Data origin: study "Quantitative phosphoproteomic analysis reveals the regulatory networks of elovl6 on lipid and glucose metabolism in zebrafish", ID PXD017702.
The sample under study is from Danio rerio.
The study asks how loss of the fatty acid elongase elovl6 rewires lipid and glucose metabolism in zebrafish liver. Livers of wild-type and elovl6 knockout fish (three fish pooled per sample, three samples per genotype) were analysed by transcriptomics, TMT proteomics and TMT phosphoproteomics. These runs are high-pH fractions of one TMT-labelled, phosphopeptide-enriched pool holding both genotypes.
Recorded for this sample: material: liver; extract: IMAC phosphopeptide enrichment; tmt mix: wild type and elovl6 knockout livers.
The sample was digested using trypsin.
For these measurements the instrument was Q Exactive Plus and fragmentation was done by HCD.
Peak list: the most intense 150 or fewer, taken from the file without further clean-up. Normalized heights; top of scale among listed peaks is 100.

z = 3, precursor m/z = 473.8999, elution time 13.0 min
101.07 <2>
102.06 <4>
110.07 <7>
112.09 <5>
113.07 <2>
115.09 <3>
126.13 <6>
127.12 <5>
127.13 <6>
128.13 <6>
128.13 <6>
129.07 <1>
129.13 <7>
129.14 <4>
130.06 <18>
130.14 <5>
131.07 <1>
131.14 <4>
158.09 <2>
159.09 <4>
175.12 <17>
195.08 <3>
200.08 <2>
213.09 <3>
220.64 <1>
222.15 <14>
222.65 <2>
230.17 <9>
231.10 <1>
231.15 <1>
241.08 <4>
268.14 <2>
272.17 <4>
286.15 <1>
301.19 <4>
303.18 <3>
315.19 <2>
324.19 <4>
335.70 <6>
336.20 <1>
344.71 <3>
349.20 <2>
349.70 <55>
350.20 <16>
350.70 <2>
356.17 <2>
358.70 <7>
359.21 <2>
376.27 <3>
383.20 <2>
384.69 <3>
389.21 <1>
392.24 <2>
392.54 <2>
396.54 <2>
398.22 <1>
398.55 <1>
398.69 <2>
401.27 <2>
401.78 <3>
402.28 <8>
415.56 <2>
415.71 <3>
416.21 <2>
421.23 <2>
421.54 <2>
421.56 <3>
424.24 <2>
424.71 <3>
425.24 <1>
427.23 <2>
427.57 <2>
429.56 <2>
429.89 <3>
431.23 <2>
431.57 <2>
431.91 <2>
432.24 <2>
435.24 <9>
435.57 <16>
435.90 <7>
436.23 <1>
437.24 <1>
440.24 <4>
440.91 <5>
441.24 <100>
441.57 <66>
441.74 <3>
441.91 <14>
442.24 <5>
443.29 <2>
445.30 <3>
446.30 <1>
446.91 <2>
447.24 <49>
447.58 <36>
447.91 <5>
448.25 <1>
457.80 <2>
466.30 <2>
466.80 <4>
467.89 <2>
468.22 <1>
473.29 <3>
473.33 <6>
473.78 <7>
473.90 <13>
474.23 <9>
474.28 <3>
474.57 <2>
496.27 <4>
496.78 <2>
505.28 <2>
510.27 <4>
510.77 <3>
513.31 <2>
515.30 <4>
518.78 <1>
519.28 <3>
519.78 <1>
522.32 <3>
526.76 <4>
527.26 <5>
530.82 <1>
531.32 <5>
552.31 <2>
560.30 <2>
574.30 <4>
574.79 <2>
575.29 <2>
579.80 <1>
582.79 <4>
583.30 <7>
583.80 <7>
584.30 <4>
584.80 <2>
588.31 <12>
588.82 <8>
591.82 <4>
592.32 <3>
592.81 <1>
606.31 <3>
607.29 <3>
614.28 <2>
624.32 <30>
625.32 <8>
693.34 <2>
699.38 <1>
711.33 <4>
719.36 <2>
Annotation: 101.07 -> imm. Q, 110.07 -> imm. H, 112.09 -> imm. R-NH3, 126.13 -> reporter, 127.12 -> reporter, 127.13 -> reporter, 128.13 -> reporter, 128.13 -> reporter, 129.13 -> reporter, 129.14 -> reporter, 130.14 -> reporter, 131.14 -> reporter, 158.09 -> y1-NH3, 159.09 -> imm. W, 175.12 -> y1, 222.15 -> b2++, 222.65 -> b2++ iso1, 230.17 -> cleaved tag, 286.15 -> y2-NH3, 303.18 -> y2, 315.19 -> b3++, 349.70 -> b4-H3PO4++, 350.20 -> b4-H3PO4++ iso1, 350.70 -> b4-H3PO4++ iso2, 398.69 -> b4++, 440.24 -> y3, 441.24 -> prec-H3PO4+++, 441.57 -> prec-H3PO4+++ iso1, 441.91 -> prec-H3PO4+++ iso2, 442.24 -> prec-H3PO4+++ iso3, 443.29 -> b2, 467.89 -> prec-H2O+++, 468.22 -> prec-H2O+++ iso1, 473.90 -> prec+++, 474.23 -> prec+++ iso1, 474.57 -> prec+++ iso2, 510.27 -> b7-H3PO4++, 510.77 -> b7-H3PO4++ iso1, 527.26 -> y4, 574.30 -> b8-H3PO4++, 606.31 -> y5-H2O, 607.29 -> y5-NH3, 614.28 -> b8-H2O++, 624.32 -> y5, 625.32 -> y5 iso1, 693.34 -> y6-H3PO4
Putative peptide: (+229.16)-GRWS(+79.97)PSHQR
ID confidence: high
Mods: a TMT 6/10/11-plex tag on the N-terminus and phosphorylation on S4; Monoisotopic mass: 1418.6771 Da; Matched intensity: 53%; Cleavages seen: 7 of 8; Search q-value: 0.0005; Neutral mass: 1418.678 Da; Order taken from the database: G1-R2